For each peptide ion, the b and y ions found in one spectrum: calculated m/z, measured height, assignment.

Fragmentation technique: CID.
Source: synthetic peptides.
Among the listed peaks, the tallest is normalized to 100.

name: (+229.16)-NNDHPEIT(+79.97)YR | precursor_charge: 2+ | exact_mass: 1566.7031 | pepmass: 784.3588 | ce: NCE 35
"338.182","23" = y2
"344.213","4" = b1
"458.256","2" = b2
"519.196","4" = y3
"555.734","1" = y8^2+
"573.283","100" = b3
"612.756","2" = y9^2+
"615.771","1" = b8^2+
"632.280","4" = y4
"697.303","2" = b9^2+
"710.342","25" = b4
"761.323","11" = y5
"807.395","1" = b5
"858.376","15" = y6
"936.437","16" = b6
"995.435","33" = y7
"1049.521","7" = b7
"1224.505","3" = y9
"1230.535","1" = b8
"1393.599","3" = b9

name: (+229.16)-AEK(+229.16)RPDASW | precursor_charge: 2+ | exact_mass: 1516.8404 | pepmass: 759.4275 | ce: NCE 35
"301.207","2" = b1
"430.250","7" = b2
"472.308","7" = b4^2+
"544.806","18" = y7^2+
"575.246","1" = y5
"578.348","100" = b6^2+
"613.867","5" = b7^2+
"657.383","10" = b8^2+
"731.347","1" = y6
"787.508","1" = b3
"943.609","2" = b4
"1088.605","7" = y7
"1217.648","1" = y8

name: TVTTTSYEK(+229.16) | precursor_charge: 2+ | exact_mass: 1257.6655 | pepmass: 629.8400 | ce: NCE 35
"201.123","6" = b2
"302.171","6" = b3
"376.276","44" = y1
"428.734","6" = y5^2+
"504.266","17" = b5
"505.318","100" = y2
"529.782","100" = y7^2+
"579.316","11" = y8^2+
"591.298","22" = b6
"668.382","72" = y3
"754.362","17" = b7
"755.414","78" = y4
"856.461","33" = y5
"883.404","11" = b8
"957.509","17" = y6
"1058.557","28" = y7